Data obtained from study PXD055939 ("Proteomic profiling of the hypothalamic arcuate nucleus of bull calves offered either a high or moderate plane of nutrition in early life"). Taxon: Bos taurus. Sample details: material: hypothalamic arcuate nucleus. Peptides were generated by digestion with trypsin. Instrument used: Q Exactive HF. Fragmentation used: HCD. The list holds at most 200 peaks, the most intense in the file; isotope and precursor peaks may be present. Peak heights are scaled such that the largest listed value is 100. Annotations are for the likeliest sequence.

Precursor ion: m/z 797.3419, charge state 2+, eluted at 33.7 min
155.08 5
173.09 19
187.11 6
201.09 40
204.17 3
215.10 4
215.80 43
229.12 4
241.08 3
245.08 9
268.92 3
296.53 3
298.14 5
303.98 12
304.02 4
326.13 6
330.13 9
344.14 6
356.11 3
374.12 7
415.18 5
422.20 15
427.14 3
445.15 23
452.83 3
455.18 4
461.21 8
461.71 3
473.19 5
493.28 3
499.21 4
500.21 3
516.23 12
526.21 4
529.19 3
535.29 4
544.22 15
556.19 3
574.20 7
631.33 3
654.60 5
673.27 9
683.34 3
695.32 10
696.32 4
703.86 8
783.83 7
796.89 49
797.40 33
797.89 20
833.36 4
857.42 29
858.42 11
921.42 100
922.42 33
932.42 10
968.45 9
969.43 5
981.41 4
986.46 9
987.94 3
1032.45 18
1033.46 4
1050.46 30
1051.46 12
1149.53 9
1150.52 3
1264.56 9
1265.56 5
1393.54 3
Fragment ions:
| m/z | ion |
|---|---|
| 422.20 | y3 |
| 535.29 | y4 |
| 695.32 | y5 |
| 921.42 | y7 |
| 461.21 | y7++ |
| 1050.46 | y8 |
| 1149.53 | y9 |
| 1264.56 | y10 |
| 201.09 | b2 |
| 330.13 | b3 |
| 445.15 | b4 |
| 544.22 | b5 |
| 673.27 | b6 |
| 857.42 | y7-CH4SO |
| 986.46 | y8-CH4SO |
| 1032.45 | y8-H2O |
| 427.14 | b4-H2O |
| 526.21 | b5-H2O |
| 173.09 | a2 |
| 516.23 | a5 |
| 187.11 | int DV-CO |
| 215.10 | int DV |
| 229.12 | int VE |
| 245.08 | int ED |
| 326.13 | int EDV-H2O |
| 344.14 | int EDV |
| 356.11 | int EED-H2O |
| 374.12 | int EED |
| 473.19 | int EEDV |
| 500.21 | int PEC[Carbamidomethyl]I |
| 461.71 | y7++ M+1 |
| 696.32 | y5 M+1 |
| 858.42 | y7-CH4SO M+1 |
| 922.42 | y7 M+1 |
| 1033.46 | y8-H2O M+1 |
| 1051.46 | y8 M+1 |
| 1265.56 | y10 M+1 |
What it could be:
1) AEEDVEPEC[Carbamidomethyl]IM[Oxidation]QK [0.99]
PTMs: carbamidomethylation on C9 and oxidation on M11; Mass error: -0.4 ppm; Bonds covered: 8 of 12; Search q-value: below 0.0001; Protein match: Drebrin-like protein (DBNL, A6H7G2); Precursor neutral mass: 1592.669 Da